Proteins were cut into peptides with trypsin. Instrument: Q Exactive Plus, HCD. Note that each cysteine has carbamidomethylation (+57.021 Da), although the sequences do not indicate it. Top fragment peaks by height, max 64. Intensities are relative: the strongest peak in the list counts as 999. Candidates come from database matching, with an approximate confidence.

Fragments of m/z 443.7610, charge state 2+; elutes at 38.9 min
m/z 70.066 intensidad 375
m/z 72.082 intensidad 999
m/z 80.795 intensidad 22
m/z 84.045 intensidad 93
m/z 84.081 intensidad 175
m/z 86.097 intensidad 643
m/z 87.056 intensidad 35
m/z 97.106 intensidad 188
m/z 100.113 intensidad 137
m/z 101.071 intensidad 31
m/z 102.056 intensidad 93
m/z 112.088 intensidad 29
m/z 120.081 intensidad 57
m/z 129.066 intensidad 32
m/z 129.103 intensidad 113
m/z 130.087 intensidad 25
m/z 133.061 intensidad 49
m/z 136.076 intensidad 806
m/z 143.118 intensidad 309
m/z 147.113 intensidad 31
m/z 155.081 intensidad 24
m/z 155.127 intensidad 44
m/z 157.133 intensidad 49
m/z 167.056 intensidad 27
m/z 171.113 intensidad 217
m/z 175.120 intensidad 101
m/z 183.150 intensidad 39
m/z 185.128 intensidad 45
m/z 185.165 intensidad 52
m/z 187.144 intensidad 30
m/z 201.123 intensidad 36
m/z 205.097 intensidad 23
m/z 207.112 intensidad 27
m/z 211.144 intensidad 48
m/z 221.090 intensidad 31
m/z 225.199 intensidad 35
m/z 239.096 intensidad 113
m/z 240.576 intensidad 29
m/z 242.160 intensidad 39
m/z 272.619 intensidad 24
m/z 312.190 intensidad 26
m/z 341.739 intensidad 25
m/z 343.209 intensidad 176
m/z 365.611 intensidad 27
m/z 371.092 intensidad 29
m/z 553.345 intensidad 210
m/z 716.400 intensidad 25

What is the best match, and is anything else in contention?
VAYPITSK[+8.0142] (95%)

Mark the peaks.
- 72.082: imm. V
- 136.076: imm. Y
- 86.097: imm. L/I
- 70.066: imm. P
- 143.118: a2
- 171.113: b2
- 553.345: y5
- 343.209: y3
- 211.144: int(PI)
- 155.127: y1
- 242.160: y2
- 183.150: int(PI-CO)
- 312.190: int(PIT)
- 716.400: y6